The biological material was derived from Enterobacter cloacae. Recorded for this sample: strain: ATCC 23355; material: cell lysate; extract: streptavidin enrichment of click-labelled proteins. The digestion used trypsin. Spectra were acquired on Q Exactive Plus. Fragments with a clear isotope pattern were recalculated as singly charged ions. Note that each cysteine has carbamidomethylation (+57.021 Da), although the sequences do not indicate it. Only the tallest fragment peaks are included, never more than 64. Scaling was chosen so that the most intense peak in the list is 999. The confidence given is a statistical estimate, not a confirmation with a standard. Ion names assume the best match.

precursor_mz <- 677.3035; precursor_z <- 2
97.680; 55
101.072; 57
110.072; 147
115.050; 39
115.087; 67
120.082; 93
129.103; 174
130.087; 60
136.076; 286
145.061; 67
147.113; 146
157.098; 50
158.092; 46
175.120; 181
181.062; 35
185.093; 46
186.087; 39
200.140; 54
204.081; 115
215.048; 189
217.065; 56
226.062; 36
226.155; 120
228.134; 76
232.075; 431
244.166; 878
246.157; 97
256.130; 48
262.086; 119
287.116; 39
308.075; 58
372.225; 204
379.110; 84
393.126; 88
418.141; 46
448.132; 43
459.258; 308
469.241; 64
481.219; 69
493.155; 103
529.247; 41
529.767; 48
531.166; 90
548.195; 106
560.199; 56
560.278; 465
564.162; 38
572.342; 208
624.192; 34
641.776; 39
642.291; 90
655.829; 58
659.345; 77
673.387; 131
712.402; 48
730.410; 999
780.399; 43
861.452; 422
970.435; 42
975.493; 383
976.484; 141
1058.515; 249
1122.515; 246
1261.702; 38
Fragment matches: 147.113 y1 +K, 244.166 y2 +P, 372.225 y4 +GA, 459.258 y5 +S, 572.342 y6 +L, 673.387 y7 +T, 730.410 y8 +G, 861.452 y9 +M, 975.493 y10 +N, 641.776 y12^2 +CM(+15.99), 232.075 b2 +AC, 379.110 b3 +M(+15.99), 493.155 b4 +N, 624.192 b5 +M, 129.103 y1-H2O, 130.087 y1-NH3, 226.155 y2-H2O, 712.402 y8-H2O, 560.199 b5-CH4SO, 204.081 a2, 145.061 internal SG, 262.086 internal M(+15.99)N, 308.075 internal CM(+15.99), 393.126 internal M(+15.99)NM
What it could be:
1. ACM(+15.99)NMGTLSGAPK	99%
PTMs: oxidation on M3
Chemical formula: C53H92N16O19S3
Calculated monoisotopic mass: 1352.5887 Da
Precursor mass error: +2.8 ppm
Order not fixed by the main ion series: G10-A11